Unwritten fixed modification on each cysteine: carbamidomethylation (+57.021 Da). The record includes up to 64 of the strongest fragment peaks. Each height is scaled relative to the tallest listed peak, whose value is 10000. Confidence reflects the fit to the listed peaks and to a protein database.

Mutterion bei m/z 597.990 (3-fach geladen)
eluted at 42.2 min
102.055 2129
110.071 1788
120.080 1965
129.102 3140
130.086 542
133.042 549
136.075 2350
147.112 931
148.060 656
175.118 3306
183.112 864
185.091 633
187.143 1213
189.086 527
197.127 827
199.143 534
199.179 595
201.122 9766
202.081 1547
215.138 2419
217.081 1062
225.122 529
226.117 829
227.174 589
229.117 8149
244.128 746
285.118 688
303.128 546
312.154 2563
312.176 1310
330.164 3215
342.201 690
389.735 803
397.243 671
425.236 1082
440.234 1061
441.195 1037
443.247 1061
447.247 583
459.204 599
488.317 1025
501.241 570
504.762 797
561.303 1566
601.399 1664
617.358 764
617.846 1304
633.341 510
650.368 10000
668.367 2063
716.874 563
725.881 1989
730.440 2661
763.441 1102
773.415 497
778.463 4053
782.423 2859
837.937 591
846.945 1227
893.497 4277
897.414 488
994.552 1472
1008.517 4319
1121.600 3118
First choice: VELDTLLDDKPIQHR
Chance of being right: 0.99
Not ruled out: -
Mods: none | Formula: C78H130N22O26 | Calculated mass: 1790.9527 Da | Intensity explained: 75% | Cleavages seen: 13 of 14 | Precursor neutral mass: 1790.948 Da | Termini: one end was not made by the enzyme | Order taken from the database: P11-I12
What each peak is:
m/z 102.055: Imm-E
m/z 110.071: Imm-H
m/z 175.118: y1
m/z 187.143: internal TL-CO
m/z 189.086: internal DT-CO
m/z 197.127: internal TL-H2O
m/z 199.179: internal LL-CO
m/z 201.122: a2
m/z 215.138: internal TL
m/z 217.081: internal DT
m/z 227.174: internal LL
m/z 229.117: b2
m/z 244.128: internal DK
m/z 312.154: internal LDT-H2O
m/z 312.176: y2
m/z 330.164: internal LDT
m/z 342.201: b3
m/z 389.735: y6^2
m/z 440.234: y3
m/z 443.247: internal LDTL
m/z 447.247: y7^2
m/z 459.204: internal ELDT
m/z 504.762: y8^2
m/z 561.303: y9^2
m/z 617.846: y10^2
m/z 633.341: y5-NH3
m/z 650.368: y5
m/z 668.367: y11^2
m/z 716.874: y12-H2O^2
m/z 725.881: y12^2
m/z 773.415: y13-H2O^2
m/z 778.463: y6
m/z 782.423: y13^2
m/z 837.937: y14-H2O^2
m/z 846.945: y14^2
m/z 893.497: y7
m/z 1008.517: y8
m/z 1121.600: y9

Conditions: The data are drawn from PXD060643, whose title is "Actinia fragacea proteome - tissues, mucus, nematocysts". Derived from Actinia fragacea. Experimental condition: extract: SDT buffer protein extract, trypsin digest. Digestion: trypsin. The spectra come from Q Exactive HF, and fragmentation was by HCD.